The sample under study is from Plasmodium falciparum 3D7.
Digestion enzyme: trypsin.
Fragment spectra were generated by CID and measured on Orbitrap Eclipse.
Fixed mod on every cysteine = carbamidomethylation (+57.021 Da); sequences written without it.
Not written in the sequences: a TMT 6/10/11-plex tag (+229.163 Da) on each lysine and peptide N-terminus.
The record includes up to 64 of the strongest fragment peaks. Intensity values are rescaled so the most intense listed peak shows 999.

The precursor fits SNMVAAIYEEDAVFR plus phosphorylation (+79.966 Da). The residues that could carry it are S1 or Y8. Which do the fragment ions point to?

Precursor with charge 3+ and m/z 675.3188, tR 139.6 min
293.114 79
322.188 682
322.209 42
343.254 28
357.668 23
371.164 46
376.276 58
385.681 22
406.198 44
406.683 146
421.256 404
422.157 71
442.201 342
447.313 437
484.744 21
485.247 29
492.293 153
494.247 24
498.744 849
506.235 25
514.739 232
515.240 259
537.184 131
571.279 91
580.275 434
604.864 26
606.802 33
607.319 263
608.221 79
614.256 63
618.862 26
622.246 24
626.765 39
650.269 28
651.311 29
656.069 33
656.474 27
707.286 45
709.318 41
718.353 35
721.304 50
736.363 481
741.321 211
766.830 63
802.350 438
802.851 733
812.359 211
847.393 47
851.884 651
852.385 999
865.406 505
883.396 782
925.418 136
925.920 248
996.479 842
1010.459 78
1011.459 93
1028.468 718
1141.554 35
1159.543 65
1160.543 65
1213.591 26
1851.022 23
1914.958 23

The signal assigned to b6 at 883.396, b7 at 996.479 and y8 at 1028.468 is compatible with S1 and not with Y8. Site assignment: S1 (S(ph)NMVAAIYEEDAVFR).

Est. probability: 99%
Ion assignments:
293.114 → int(YE)
322.188 → y2
406.198 → int(IYE)
421.256 → y3
422.157 → int(YEE)
492.293 → y4
514.739 → y8(2+)
515.240 → y8(2+) iso1
537.184 → int(YEED)
571.279 → y9(2+)
606.802 → y10(2+)
607.319 → y5
614.256 → a3
718.353 → y6-H2O
736.363 → y6
741.321 → b4
812.359 → b5
847.393 → y7-H2O
865.406 → y7
883.396 → b6
996.479 → b7
1010.459 → y8-H2O
1011.459 → y8-H2O iso1
1028.468 → y8
1141.554 → y9
1159.543 → b8
1160.543 → b8 iso1